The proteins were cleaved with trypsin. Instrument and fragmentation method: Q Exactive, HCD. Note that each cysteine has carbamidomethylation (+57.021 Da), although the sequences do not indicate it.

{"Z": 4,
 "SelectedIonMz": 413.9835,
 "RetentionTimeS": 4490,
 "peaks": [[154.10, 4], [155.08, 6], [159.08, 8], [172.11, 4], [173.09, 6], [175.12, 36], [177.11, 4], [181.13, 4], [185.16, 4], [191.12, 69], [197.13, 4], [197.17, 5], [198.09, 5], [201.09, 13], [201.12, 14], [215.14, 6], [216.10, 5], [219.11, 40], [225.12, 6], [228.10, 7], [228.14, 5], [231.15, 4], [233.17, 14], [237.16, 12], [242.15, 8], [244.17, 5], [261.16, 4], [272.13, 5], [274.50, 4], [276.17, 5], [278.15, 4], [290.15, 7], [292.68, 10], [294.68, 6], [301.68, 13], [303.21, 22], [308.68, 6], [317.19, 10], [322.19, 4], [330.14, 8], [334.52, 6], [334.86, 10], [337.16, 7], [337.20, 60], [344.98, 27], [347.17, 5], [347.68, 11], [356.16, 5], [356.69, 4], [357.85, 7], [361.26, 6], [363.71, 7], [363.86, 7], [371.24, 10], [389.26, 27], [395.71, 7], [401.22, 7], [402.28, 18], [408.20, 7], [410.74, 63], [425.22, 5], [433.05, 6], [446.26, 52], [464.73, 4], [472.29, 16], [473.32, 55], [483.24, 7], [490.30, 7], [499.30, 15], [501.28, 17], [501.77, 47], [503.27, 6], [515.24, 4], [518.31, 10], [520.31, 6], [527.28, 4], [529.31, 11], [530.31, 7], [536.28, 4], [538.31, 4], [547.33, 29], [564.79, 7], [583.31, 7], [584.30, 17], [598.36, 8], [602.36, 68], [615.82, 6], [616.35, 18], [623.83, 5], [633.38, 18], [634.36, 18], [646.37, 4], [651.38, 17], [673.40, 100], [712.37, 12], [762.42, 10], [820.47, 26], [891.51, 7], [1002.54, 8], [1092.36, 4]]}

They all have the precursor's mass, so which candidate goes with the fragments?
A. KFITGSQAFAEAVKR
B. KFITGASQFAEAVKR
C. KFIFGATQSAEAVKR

KFITGSQAFAEAVKR, listed as A. In terms of matched b and y ions, the counts are 19 for A, 15 for B and 11 for C.

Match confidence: 99%
Marked peaks:
159.08 int. TG
173.09 int. AE-CO
175.12 y1
191.12 int. AF-CO
197.13 int. IT-H2O
198.09 int. SQ-H2O
201.09 int. AE
215.14 int. IT
216.10 int. SQ
219.11 int. AF
233.17 int. FI-CO
237.16 y4++
261.16 int. FI
276.17 b2
290.15 int. AFA
292.68 y5-H2O++
301.68 y5++
303.21 y2
308.68 b6-H2O++
337.20 y6++
347.17 int. QAF
361.26 a3
371.24 b3-H2O
389.26 b3
402.28 y3
410.74 y7++
446.26 y8++
472.29 b4-H2O
473.32 y4
490.30 b4
501.28 y9-H2O++
501.77 y9-NH3++
529.31 b5-H2O
547.33 b5
602.36 y5
616.35 b6-H2O
623.83 y12-H2O++
634.36 b6
673.40 y6
762.42 b7
820.47 y7
891.51 y8
1002.54 y9-NH3